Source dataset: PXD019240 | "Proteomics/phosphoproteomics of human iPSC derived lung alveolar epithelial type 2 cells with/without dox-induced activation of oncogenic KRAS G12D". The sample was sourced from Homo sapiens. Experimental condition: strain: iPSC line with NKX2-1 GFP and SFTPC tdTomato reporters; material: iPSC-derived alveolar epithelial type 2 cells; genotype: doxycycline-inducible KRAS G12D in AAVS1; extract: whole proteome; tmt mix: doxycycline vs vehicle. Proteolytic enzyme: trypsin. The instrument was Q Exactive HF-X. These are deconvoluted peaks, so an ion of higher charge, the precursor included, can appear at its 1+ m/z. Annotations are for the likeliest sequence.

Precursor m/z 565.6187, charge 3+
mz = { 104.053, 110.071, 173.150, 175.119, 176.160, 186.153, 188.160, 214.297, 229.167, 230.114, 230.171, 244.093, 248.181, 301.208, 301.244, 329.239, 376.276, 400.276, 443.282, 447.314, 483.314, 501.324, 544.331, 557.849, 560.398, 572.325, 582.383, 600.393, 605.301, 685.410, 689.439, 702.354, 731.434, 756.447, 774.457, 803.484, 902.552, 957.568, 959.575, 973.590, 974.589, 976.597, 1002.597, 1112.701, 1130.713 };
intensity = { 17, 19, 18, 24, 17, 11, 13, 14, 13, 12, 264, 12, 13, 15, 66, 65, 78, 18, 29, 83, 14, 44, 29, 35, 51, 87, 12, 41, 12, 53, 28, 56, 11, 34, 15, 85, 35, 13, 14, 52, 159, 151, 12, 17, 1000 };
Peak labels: 175.12 -> y1, 605.30 -> y5, 702.35 -> y6, 301.21 -> b1, 400.28 -> b2, 501.32 -> b3, 600.39 -> b4, 731.43 -> b5, 483.31 -> b3-H2O, 582.38 -> b4-H2O, 104.05 -> imm(M), 230.17 -> tag ion
Proposed sequence: [+229.1629]-AVTVMM[+15.9949]DPNSTQR (prob. 90%)
Elemental formula: C66[13C]4H120N19[15N]O24S2
Calculated mass: 1693.8330 Da
Precursor error: +0.7 ppm
From protein: Exportin-5 (XPO5, Q9HAV4)
Position in protein: 16-28
Precursor neutral mass: 1693.834 Da
Residues whose order the peaks leave open: M6-D7, N9-Q12